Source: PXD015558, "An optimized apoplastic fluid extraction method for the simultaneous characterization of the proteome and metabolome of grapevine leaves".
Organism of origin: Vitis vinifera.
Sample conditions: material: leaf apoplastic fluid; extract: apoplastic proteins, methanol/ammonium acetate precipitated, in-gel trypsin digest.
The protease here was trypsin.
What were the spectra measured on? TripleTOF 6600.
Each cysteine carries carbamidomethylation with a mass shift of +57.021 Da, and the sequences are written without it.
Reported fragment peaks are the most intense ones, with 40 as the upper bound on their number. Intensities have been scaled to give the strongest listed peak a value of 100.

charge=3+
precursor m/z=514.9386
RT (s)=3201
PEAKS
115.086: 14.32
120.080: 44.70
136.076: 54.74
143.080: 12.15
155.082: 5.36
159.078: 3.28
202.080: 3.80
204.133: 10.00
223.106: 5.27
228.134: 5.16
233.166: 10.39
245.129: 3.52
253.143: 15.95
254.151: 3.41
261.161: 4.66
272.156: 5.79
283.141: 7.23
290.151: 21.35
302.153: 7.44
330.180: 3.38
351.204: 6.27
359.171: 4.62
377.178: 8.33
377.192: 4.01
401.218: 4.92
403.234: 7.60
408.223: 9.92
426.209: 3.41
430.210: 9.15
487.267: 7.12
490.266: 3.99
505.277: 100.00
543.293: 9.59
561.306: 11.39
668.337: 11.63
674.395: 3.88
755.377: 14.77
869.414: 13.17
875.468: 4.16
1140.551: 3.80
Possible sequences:
* AAFLSALNSYPGFGK 0.99
Formula: C73H107N17O20
Monoisotopic mass: 1541.7878 Da
Error: +4.0 ppm
Intensity explained: 89%
Order not shown by the fragments: G14-K15
Fragment annotation: 204.133 y2 | 351.204 y3 | 408.223 y4 | 505.277 y5 | 253.143 y5(2+) | 668.337 y6 | 755.377 y7 | 869.414 y8 | 1140.551 y11 | 143.080 b2 | 290.151 b3 | 403.234 b4 | 490.266 b5 | 561.306 b6 | 674.395 b7 | 875.468 b9 | 426.209 y8-H2O(2+) | 543.293 b6-H2O | 115.086 a2 | 155.082 int(PG) | 159.078 int(SA) | 202.080 int(NS) | 228.134 int(LN) | 233.166 int(FL-CO) | 254.151 int(LSA-H2O) | 261.161 int(FL) | 272.156 int(LSA) | 302.153 int(PGF) | 359.171 int(PGFG) | 120.080 imm(F) | 136.076 imm(Y)